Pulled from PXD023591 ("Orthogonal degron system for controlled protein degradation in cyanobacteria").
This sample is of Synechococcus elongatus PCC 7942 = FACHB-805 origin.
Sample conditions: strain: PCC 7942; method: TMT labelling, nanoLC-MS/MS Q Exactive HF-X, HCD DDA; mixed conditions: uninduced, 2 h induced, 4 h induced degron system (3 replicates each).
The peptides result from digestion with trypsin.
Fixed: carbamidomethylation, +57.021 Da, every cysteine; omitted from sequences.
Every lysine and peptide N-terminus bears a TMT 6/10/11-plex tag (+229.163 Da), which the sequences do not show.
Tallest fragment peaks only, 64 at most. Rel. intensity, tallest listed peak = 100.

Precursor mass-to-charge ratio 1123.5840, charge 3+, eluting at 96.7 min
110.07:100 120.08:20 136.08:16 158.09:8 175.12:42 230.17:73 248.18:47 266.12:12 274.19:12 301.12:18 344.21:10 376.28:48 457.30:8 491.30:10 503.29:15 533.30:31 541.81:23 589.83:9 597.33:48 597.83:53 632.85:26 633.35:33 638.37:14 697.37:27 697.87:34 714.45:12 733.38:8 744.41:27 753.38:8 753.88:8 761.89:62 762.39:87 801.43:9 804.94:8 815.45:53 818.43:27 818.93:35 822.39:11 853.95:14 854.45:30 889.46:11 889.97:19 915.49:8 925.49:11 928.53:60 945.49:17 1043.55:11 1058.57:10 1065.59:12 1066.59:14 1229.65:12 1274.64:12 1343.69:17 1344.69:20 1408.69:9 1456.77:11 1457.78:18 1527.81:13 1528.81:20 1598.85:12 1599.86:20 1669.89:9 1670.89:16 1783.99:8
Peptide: NLSAEALHQAEELAAALNSVQVM(ox)TESIQR, 0.99
Elemental formula: C139[13C]4H239N40[15N]O50S; Calculated mass: 3367.7245 Da; Precursor error: +1.7 ppm; Share of listed intensity explained: 77%; Cleavages seen: 16 of 28; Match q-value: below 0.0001; Protein: Methyl-accepting chemotaxis sensory transducer (Synpcc7942_1015, Q31PH4); Residues: 576-604; Species: Synechococcus elongatus; Order not shown by the fragments: S3-E5, A16-M23, T24-E25, S26-Q28
Ion assignments: 110.07: Imm-H, 158.09: y1-NH3, 175.12: y1, 230.17: tag ion, 266.12: int HQ, 344.21: b1, 457.30: b2, 503.29: y4, 533.30: b8^2, 597.33: b9^2, 597.83: b9^2 M+1, 632.85: b10^2, 633.35: b10^2 M+1, 697.37: b11^2, 697.87: b11^2 M+1, 733.38: y6, 744.41: b5, 753.38: b12-NH3^2, 753.88: b12-NH3^2 M+1, 761.89: b12^2, 762.39: b12^2 M+1, 815.45: b6, 818.43: b13^2, 818.93: b13^2 M+1, 853.95: b14^2, 889.46: b15^2, 889.97: b15^2 M+1, 915.49: y8-CH4SO, 928.53: b7, 1043.55: y9-CH4SO, 1065.59: b8, 1066.59: b8 M+1, 1229.65: y11-CH4SO, 1343.69: y12-CH4SO, 1344.69: y12-CH4SO M+1, 1456.77: y13-CH4SO, 1457.78: y13-CH4SO M+1, 1527.81: y14-CH4SO, 1528.81: y14-CH4SO M+1, 1598.85: y15-CH4SO, 1599.86: y15-CH4SO M+1, 1669.89: y16-CH4SO, 1670.89: y16-CH4SO M+1